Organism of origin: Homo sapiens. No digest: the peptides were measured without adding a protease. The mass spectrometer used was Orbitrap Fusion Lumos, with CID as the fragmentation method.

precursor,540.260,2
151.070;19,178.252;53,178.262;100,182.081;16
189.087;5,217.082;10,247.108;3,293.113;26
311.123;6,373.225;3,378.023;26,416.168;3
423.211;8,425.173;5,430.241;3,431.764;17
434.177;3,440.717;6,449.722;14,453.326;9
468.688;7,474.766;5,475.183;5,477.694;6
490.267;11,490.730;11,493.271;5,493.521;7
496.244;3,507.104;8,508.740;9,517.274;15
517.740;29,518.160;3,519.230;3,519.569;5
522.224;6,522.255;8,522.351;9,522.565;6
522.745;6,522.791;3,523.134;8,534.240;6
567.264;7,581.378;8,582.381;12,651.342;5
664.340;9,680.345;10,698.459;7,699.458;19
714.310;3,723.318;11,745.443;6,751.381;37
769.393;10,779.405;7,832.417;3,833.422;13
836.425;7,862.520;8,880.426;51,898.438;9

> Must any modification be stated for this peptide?
No.

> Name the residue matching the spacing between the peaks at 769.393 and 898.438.
The spacing of 129.045 matches glutamate (E), whose residue mass is 129.043.

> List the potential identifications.
ENGGARLAEY
Reliability: very high

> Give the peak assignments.
182.081 = y1 | 293.113 = y2-H2O | 311.123 = y2 | 440.717 = b9-H2O 2+ | 449.722 = b9 2+ | 567.264 = b6-H2O | 651.342 = y5 | 680.345 = b7-H2O | 751.381 = b8-H2O | 769.393 = b8 | 779.405 = y7 | 836.425 = y8 | 880.426 = b9-H2O | 898.438 = b9

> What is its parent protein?
Apolipoprotein A-I (APOA1, P02647), residues 207 to 216.

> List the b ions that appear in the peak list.
b8 and b9.

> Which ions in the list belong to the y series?
y1, y2, y5, y7 and y8.

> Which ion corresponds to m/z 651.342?
Identity of m/z 651.342: y5 - the last 5 residues (RLAEY), charge 1+.